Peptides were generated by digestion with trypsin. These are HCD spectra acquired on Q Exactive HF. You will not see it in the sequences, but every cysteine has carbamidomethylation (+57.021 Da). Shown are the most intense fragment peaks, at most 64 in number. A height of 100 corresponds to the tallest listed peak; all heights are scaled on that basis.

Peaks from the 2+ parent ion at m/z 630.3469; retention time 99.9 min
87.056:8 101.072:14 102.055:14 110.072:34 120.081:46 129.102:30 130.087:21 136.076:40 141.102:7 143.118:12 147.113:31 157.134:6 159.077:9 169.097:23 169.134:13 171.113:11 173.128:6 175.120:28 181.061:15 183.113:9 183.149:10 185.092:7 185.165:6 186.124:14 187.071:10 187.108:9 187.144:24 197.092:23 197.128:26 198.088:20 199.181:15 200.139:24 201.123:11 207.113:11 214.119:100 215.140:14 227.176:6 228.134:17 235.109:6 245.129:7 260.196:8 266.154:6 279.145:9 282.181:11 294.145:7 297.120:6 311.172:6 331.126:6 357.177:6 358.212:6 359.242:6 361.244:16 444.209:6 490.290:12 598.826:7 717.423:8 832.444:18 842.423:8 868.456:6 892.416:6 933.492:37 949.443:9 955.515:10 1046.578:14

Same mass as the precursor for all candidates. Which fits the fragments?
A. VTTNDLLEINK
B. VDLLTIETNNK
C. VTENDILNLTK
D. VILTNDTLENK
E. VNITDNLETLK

E
The matched b and y ions number 2 for A, 1 for B, 4 for C, 1 for D and 9 for E.

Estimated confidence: 99%
Identified fragments: Imm-N (87.056) | Imm-E (102.055) | y1-H2O (129.102) | y1-NH3 (130.087) | y1 (147.113) | a2 (186.124) | b2-NH3 (197.092) | b2 (214.119) | y2 (260.196) | internal TDN (331.126) | internal NLE (357.177) | y3 (361.244) | internal NITD (444.209) | y4 (490.290) | y6 (717.423) | y7 (832.444) | y8 (933.492) | y9 (1046.578)